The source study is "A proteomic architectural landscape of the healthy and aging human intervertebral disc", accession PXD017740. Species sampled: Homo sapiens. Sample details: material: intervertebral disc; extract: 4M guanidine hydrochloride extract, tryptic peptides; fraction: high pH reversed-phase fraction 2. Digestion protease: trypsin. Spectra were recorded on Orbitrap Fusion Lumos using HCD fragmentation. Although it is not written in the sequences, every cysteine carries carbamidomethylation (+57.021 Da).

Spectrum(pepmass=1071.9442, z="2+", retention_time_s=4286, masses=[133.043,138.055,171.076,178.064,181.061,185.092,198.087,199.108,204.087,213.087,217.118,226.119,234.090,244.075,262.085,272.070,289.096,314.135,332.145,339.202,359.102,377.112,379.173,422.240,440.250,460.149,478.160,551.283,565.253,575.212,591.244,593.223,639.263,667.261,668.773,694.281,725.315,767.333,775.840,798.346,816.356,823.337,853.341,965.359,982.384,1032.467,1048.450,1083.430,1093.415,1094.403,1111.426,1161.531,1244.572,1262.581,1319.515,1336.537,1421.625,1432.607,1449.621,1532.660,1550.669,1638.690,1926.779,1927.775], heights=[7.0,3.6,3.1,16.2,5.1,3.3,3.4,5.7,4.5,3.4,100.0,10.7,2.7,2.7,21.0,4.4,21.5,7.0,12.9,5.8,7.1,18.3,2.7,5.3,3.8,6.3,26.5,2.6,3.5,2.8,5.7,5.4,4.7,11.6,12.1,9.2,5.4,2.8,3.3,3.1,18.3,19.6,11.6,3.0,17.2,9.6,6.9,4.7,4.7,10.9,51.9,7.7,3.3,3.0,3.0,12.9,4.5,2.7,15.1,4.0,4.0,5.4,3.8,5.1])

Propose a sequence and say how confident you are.
1. CQPSGHWEEPQITCTDPT: 0.99

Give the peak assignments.
133.043 a1; 185.092 int. PS; 199.108 y2-H2O; 213.087 int. DP; 217.118 y2; 226.119 int. QP; 234.090 int. TC-CO; 244.075 int. TC-H2O; 262.085 int. TC; 272.070 b2-NH3; 289.096 b2; 314.135 y3-H2O; 332.145 y3; 339.202 int. PQI; 359.102 int. CTD-H2O; 377.112 int. CTD; 379.173 int. PSGH; 440.250 int. PQIT; 478.160 int. TCTD; 565.253 int. PSGHW; 575.212 y5-H2O; 593.223 y5; 639.263 a6; 667.261 b6; 668.773 b11++; 725.315 b12++; 775.840 b13++; 798.346 y13-H2O++; 853.341 b7; 965.359 b8-NH3; 982.384 b8; 1032.467 y9; 1083.430 a9; 1093.415 b9-H2O; 1094.403 b9-NH3; 1111.426 b9; 1319.515 b11-NH3; 1336.537 b11; 1421.625 a12; 1432.607 b12-NH3; 1449.621 b12; 1532.660 b13-H2O; 1550.669 b13; 1926.779 b16; 1927.775 b16 isotope

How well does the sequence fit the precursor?
Calculated m/z 1071.9464 implies an error of -2.1 ppm.

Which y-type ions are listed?
y2, y3, y5 and y9.